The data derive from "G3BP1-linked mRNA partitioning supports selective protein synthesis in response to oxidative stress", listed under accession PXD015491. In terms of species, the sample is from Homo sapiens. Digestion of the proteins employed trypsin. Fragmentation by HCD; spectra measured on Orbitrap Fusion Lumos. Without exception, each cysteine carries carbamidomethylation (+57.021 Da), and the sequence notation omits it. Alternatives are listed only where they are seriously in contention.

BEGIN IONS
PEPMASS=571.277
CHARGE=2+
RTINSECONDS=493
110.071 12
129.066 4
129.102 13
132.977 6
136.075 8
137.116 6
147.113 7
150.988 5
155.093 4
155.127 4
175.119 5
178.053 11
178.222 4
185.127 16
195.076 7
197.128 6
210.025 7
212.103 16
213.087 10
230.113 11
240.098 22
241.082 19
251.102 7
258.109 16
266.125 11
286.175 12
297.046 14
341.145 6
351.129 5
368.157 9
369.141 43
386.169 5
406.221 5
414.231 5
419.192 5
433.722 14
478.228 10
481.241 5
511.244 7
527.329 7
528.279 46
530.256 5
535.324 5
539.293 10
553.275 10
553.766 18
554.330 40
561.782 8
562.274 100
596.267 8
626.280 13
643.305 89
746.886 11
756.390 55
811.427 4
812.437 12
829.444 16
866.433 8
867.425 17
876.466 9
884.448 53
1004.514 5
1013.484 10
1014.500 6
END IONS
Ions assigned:
- 185.127: y(1)
- 286.175: y(2)
- 414.231: y(3)
- 528.279: y(4)
- 643.305: y(5)
- 756.390: y(6)
- 884.448: y(7)
- 1013.484: y(8)
- 258.109: b(2)
- 386.169: b(3)
- 511.244: y(4)-NH3
- 626.280: y(5)-NH3
- 866.433: y(7)-H2O
- 867.425: y(7)-NH3
- 433.722: y(7)-H2O²⁺
- 240.098: b(2)-H2O
- 241.082: b(2)-NH3
- 368.157: b(3)-H2O
- 369.141: b(3)-NH3
- 481.241: b(4)-H2O
- 596.267: b(5)-H2O
- 230.113: a(2)
- 562.274: prec-H2O²⁺
Suggested sequence: QEQIDNQTR(+10.01) (confidence 99%)
Calculated monoisotopic mass: 1140.5399 Da
Backbone bonds with an ion: 8 of 8
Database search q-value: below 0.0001
Protein: Spectrin alpha chain, non-erythrocytic 1 (SPTAN1, Q13813)
Measured neutral mass: 1140.539 Da
Order taken from the database: none